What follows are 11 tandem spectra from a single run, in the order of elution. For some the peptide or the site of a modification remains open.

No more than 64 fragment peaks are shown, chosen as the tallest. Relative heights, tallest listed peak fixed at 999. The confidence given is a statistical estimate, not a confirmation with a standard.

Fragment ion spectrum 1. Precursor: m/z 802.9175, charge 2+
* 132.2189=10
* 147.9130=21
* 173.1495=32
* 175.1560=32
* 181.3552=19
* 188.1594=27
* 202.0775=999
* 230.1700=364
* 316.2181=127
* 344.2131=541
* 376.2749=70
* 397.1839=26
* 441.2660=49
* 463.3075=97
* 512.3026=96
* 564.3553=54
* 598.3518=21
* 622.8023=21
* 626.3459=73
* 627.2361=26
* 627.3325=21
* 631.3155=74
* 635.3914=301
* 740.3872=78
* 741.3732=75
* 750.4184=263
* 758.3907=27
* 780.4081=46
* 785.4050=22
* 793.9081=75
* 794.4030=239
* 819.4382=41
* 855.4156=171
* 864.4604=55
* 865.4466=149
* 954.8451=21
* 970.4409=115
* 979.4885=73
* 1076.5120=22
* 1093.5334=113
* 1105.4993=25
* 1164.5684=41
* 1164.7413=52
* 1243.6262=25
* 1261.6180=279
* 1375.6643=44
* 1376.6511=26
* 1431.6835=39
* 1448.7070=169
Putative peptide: (tmt)-NPANNN(deam)DATSK(tmt)
How sure: 85%
Also possible: (tmt)-NPANN(deam)NDATSK(tmt) (confidence 10%)
Positional isomers that this scan does not fully resolve.
Calculated monoisotopic mass: 1603.8208 Da; Precursor error: -0.2 ppm; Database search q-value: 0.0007; From protein: T9SS type A sorting domain-containing protein (EU348_15750, A0A411DQD8); Measured neutral mass: 1603.820 Da; Order not fixed by the main ion series: none
Peak identities for the first candidate: 230.1700: whole tag, 316.2181: a1, 344.2131: b1, 376.2749: y1, 397.1839: PANN internal, 441.2660: b2, 463.3075: y2, 512.3026: b3, 564.3553: y3, 598.3518: a4, 622.8023: y10-NH3²⁺, 626.3459: b4, 627.2361: PANNN(deam)D internal, 631.3155: y10²⁺, 635.3914: y4, 740.3872: b5, 750.4184: y5, 793.9081: parent-H2O²⁺, 794.4030: parent-NH3²⁺, 855.4156: b6, 865.4466: y6, 970.4409: b7, 979.4885: y7, 1076.5120: y8-NH3, 1093.5334: y8, 1164.5684: y9, 1261.6180: y10

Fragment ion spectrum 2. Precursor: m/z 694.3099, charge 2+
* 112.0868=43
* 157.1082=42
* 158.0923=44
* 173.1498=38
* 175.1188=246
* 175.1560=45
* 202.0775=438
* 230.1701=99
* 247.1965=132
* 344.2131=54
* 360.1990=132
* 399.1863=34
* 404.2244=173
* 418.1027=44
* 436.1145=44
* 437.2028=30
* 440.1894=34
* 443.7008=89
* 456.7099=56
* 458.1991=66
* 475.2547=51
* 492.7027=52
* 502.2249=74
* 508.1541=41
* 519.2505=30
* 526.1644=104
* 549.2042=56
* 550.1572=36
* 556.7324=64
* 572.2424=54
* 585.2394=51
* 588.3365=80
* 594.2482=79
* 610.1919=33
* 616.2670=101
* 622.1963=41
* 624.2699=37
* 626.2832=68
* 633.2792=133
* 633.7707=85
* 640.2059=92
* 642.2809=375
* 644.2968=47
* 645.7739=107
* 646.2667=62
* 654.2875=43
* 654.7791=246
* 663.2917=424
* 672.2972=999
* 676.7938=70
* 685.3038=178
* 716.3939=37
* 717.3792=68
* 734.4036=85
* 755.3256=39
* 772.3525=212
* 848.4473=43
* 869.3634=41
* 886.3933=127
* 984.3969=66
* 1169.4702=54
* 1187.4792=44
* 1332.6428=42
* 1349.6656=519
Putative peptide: (tmt)-NMLENDQTR plus a calcium ion in place of two protons (+37.947 Da), site not determined
How sure: 90%
Measured neutral mass: 1386.605 Da
Peak identities: 112.0868: immonium R-NH3, 157.1082: y1-H2O, 158.0923: y1-NH3, 175.1188: y1, 230.1701: whole tag, 344.2131: b1, 404.2244: y3, 475.2547: b2, 502.2249: y4-NH3, 519.2505: y4, 588.3365: b3, 616.2670: y5-NH3, 685.3038: parent-H2O²⁺, 755.3256: b4, 869.3634: b5, 984.3969: b6

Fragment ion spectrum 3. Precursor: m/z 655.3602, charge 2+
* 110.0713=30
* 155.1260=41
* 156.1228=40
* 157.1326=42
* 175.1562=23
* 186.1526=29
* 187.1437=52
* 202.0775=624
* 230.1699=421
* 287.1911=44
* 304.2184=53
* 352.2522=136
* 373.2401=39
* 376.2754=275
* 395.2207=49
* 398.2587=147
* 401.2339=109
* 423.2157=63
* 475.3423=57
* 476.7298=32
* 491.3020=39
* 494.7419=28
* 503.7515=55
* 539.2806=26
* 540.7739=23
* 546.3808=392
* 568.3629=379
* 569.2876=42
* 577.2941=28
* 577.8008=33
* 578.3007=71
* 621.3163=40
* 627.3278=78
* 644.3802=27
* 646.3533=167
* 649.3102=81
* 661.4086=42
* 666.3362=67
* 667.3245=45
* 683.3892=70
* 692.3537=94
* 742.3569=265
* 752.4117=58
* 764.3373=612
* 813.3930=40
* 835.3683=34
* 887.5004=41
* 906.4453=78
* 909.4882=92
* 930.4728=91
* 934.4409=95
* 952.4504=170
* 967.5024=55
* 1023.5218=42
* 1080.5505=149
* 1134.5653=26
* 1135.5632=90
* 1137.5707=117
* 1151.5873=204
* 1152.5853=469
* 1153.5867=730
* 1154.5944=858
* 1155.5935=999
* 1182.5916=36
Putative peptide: (tmt)-GNPEDAVK(tmt) plus a sodium ion in place of a proton (+21.982 Da), site not determined
How sure: 90%
From protein: Xaa-Pro aminopeptidase (EU348_07815, A0A411DL34); Measured neutral mass: 1308.706 Da
Peak identities: 230.1699: whole tag, 287.1911: b1, 373.2401: a2, 376.2754: y1, 401.2339: b2, 475.3423: y2, 503.7515: y7-NH3²⁺, 546.3808: y3, 627.3278: b4, 646.3533: parent-H2O²⁺, 683.3892: y4, 764.3373: b5, 835.3683: b6, 906.4453: a7, 909.4882: y6, 934.4409: b7, 1023.5218: y7

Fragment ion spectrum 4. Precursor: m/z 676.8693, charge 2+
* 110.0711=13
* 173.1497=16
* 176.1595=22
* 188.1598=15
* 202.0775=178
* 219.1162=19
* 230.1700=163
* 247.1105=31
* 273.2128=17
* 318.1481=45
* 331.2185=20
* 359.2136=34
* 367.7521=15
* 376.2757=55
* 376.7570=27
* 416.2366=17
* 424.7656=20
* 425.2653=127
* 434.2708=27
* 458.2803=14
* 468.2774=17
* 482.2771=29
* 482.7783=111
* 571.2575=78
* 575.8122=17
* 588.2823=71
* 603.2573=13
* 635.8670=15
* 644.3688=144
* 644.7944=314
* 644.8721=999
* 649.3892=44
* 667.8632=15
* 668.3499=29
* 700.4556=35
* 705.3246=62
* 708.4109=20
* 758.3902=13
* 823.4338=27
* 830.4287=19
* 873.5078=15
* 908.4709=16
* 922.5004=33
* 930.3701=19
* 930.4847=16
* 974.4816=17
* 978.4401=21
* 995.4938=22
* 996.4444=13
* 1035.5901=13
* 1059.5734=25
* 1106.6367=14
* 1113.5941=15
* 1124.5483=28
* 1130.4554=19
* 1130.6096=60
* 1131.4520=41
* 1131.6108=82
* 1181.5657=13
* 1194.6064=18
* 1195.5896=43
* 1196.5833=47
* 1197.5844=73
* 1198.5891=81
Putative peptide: M(ox)VAIVDSGSTK(tmt)
How sure: 75%
Measured neutral mass: 1351.724 Da
Peak identities: 219.1162: a2, 230.1700: whole tag, 247.1105: b2, 318.1481: b3, 376.2757: y1, 644.8721: parent-CH4SO²⁺, 667.8632: parent-H2O²⁺, 668.3499: parent-NH3²⁺, 708.4109: y5, 823.4338: y6, 922.5004: y7, 1035.5901: y8, 1106.6367: y9

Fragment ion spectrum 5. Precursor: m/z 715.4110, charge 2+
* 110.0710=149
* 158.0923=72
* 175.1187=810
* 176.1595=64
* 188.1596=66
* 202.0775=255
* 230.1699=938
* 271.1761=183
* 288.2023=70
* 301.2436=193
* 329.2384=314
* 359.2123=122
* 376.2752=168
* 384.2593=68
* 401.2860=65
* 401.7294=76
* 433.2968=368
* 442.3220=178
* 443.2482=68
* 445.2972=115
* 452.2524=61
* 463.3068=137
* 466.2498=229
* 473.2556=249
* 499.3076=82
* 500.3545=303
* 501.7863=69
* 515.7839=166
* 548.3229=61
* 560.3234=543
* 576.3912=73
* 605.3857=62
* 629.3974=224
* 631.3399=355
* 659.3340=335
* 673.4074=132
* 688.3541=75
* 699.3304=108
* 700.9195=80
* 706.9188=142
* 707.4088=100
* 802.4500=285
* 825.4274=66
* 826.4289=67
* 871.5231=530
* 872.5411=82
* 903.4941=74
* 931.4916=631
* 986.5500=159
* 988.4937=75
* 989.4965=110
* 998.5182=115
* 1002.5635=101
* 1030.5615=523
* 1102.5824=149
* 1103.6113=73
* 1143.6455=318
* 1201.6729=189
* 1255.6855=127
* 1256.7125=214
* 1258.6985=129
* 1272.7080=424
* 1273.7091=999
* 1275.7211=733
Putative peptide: (tmt)-VLYNYDGK(tmt)
How sure: 80%
Measured neutral mass: 1428.807 Da
Peak identities: 230.1699: whole tag, 301.2436: a1, 329.2384: b1, 376.2752: y1, 433.2968: y2, 442.3220: b2, 548.3229: y3, 605.3857: b3, 825.4274: y5, 826.4289: y5 iso1, 988.4937: y6

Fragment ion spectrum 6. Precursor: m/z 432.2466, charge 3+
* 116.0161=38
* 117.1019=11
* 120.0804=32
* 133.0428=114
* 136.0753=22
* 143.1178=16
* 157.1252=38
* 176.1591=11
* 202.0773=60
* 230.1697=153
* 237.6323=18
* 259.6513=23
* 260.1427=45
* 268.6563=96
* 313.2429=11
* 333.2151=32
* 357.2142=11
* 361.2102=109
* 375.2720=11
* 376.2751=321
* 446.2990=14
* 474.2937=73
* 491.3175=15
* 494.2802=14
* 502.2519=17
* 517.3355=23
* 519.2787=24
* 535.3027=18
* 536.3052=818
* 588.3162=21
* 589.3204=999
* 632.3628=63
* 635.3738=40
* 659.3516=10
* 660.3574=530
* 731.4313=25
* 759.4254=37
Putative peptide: (tmt)-MLDAVC(cam)K(tmt)
How sure: 99%
Calculated monoisotopic mass: 1293.7191 Da; Precursor error: -0.8 ppm; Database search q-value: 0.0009; Measured neutral mass: 1293.718 Da; Order not fixed by the main ion series: none
Peak identities: 133.0428: immonium C(cam), 230.1697: whole tag, 260.1427: y2-NH3²⁺, 268.6563: y2²⁺, 333.2151: a1, 361.2102: b1, 376.2751: y1, 446.2990: a2, 474.2937: b2, 519.2787: y2-NH3, 536.3052: y2, 589.3204: b3, 632.3628: a4, 635.3738: y3, 660.3574: b4, 731.4313: a5, 759.4254: b5

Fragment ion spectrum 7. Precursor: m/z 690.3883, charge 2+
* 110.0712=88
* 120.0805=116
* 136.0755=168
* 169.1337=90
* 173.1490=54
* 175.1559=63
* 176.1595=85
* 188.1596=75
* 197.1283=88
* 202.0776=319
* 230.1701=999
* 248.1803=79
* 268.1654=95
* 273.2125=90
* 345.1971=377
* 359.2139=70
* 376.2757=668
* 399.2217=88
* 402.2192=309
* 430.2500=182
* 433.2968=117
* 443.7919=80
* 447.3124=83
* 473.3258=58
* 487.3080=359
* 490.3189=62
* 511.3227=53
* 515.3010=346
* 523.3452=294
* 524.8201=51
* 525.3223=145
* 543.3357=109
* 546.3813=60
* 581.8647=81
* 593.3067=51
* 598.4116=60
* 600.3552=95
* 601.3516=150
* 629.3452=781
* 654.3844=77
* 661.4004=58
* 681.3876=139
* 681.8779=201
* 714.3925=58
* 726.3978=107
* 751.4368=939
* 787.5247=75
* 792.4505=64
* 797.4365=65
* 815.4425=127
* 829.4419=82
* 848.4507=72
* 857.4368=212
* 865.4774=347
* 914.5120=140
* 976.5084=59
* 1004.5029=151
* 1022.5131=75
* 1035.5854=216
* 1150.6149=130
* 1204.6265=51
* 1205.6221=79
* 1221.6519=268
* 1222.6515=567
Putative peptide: (tmt)-N(deam)GINPMFK(tmt)
How sure: 99%
Calculated monoisotopic mass: 1378.7685 Da; Precursor error: -4.6 ppm; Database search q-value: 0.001; From protein: Nicotinate phosphoribosyltransferase (pncB, A0A0N0IV93); Measured neutral mass: 1378.762 Da; Order not fixed by the main ion series: none
Peak identities: 120.0805: immonium F, 230.1701: whole tag, 345.1971: b1, 376.2757: y1, 402.2192: b2, 487.3080: a3, 515.3010: b3, 523.3452: y2, 601.3516: a4, 629.3452: b4, 654.3844: y3, 681.3876: parent-H2O²⁺, 681.8779: parent-NH3²⁺, 726.3978: b5, 751.4368: y4, 829.4419: a6, 848.4507: y5-NH3, 857.4368: b6, 865.4774: y5, 976.5084: a7, 1004.5029: b7, 1035.5854: y7

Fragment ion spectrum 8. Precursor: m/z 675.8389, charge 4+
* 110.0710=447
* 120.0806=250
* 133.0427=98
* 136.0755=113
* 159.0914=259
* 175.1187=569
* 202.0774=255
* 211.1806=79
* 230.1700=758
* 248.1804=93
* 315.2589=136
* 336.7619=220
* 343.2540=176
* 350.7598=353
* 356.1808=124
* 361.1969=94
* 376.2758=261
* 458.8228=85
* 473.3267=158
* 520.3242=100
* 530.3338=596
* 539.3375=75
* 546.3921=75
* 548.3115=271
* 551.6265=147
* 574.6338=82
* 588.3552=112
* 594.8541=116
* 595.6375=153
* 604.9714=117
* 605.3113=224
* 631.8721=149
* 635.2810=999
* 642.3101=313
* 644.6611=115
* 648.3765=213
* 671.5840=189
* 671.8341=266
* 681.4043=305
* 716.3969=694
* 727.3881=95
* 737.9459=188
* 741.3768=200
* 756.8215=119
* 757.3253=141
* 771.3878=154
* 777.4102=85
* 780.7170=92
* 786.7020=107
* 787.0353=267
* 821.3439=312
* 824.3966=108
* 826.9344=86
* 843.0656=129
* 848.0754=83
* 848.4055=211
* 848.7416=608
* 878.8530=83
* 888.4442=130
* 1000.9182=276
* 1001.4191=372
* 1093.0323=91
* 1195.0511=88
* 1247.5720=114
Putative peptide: (tmt)-IK(tmt)PFDEGADAQC(cam)FVGSHWR + a sodium ion in place of a proton (+21.982 Da) (site open)
How sure: 90%
Measured neutral mass: 2699.326 Da
Peak identities: 110.0710: immonium H, 120.0806: immonium F, 133.0427: immonium C(cam), 159.0914: immonium W, 175.1187: y1, 230.1700: whole tag, 315.2589: a1, 343.2540: b1, 350.7598: b2²⁺, 361.1969: y2, 530.3338: b5²⁺, 594.8541: b6²⁺, 642.3101: y5, 671.5840: parent-NH3⁴⁺, 671.8341: parent-NH3⁴⁺ iso1, 727.3881: b9²⁺, 741.3768: y6, 756.8215: y13²⁺, 757.3253: y13²⁺ iso1, 780.7170: b17³⁺, 786.7020: y18³⁺, 787.0353: y18³⁺ iso1, 821.3439: y14²⁺, 826.9344: b11²⁺, 878.8530: y15²⁺, 888.4442: y7, 1000.9182: y17²⁺, 1001.4191: y17²⁺ iso1, 1093.0323: b16-H2O²⁺, 1247.5720: y10

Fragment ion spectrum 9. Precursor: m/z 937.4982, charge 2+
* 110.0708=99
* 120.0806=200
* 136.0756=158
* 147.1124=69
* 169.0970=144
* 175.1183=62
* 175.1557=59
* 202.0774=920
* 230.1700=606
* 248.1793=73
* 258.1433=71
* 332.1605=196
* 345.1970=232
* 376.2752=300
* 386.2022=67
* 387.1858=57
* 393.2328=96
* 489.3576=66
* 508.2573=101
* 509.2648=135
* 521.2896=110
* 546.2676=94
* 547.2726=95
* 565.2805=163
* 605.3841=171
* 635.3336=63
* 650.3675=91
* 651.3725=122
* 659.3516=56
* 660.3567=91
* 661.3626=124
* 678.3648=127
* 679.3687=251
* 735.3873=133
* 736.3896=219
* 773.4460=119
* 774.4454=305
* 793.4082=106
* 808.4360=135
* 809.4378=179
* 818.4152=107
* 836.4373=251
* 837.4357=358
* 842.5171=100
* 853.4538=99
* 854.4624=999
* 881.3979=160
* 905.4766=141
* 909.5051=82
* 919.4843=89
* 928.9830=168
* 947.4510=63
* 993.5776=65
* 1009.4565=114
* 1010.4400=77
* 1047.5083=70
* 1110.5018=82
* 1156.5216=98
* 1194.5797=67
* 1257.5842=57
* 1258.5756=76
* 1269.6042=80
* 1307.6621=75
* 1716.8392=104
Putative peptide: (tmt)-YQNMDQFITQK(tmt)
How sure: 99%
Calculated monoisotopic mass: 1872.9810 Da; Precursor error: +0.5 ppm; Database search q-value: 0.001; From protein: M13 family peptidase (EU348_16575, A0A411DQS2); Measured neutral mass: 1872.982 Da; Order not fixed by the main ion series: M4-D5, T9-Q10
Peak identities: 120.0806: immonium F, 136.0756: immonium Y, 230.1700: whole tag, 376.2752: y1, 393.2328: b1, 521.2896: b2, 605.3841: y3, 635.3336: b3, 881.3979: b5, 928.9830: parent-NH3²⁺, 993.5776: y6, 1009.4565: b6, 1156.5216: b7, 1269.6042: b8

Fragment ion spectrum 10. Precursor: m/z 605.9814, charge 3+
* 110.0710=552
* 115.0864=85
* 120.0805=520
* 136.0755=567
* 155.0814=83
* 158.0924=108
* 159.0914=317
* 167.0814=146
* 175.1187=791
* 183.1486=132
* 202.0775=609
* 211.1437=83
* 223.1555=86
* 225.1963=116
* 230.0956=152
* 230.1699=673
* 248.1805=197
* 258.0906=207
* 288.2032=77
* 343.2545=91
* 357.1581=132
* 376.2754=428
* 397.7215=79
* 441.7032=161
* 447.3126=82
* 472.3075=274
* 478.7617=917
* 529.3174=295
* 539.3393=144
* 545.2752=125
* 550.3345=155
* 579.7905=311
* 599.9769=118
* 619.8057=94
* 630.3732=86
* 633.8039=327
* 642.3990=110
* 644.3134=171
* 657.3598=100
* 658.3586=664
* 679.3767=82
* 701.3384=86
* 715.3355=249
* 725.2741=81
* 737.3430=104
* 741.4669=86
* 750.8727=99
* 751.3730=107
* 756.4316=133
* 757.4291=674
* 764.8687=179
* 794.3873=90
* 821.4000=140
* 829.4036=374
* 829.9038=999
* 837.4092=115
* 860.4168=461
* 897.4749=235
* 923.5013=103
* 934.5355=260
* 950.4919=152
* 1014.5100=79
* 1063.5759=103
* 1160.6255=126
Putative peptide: (tmt)-LGEESDAALEYVIR and a sodium ion in place of a proton (+21.982 Da), position not fixed by the fragments
How sure: 90%
From protein: Efflux RND transporter permease subunit (EU348_18560, A0A411DRR7); Measured neutral mass: 1814.922 Da
Peak identities: 136.0755: immonium Y, 158.0924: y1-NH3, 175.1187: y1, 230.1699: whole tag, 288.2032: y2, 343.2545: b1, 529.3174: b3, 550.3345: y4, 579.7905: y10²⁺, 599.9769: parent-H2O³⁺, 644.3134: y11²⁺, 658.3586: b4, 679.3767: y5, 737.3430: y13²⁺, 934.5355: y8

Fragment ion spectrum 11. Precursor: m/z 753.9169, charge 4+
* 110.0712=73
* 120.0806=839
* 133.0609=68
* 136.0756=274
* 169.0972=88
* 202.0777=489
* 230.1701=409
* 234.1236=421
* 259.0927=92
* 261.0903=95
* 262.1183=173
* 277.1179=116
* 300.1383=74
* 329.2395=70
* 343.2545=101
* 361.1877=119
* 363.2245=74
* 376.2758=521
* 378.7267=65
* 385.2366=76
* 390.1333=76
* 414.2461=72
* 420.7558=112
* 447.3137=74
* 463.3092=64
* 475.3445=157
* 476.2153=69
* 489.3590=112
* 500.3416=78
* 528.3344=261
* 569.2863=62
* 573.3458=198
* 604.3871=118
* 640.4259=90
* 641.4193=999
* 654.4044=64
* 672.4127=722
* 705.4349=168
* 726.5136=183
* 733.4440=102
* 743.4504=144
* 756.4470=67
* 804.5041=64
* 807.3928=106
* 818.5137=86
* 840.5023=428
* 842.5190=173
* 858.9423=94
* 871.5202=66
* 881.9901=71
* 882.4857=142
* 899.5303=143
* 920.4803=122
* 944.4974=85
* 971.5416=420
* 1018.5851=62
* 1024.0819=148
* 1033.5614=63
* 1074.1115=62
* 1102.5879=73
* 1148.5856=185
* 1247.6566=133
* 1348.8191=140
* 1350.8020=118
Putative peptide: (tmt)-VALENAASVSGM(ox)LLTTEC(cam)VITEVK(tmt) at M+3
How sure: 90%
Calculated monoisotopic mass: 3008.6180 Da; Measured neutral mass: 3011.638 Da (M+3 peak); Order not fixed by the main ion series: A2-N5, A6-V19
Peak identities: 230.1701: whole tag, 329.2395: b1, 376.2758: y1, 475.3445: y2, 604.3871: y3, 705.4349: y4, 756.4470: b5, 818.5137: y5, 882.4857: y13-H2O²⁺

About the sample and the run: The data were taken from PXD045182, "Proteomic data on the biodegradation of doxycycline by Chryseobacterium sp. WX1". The sample was prepared from Chryseobacterium sp. P567. For digestion, trypsin was used. Peptides were fragmented with HCD and the spectra were recorded on Orbitrap Exploris 480.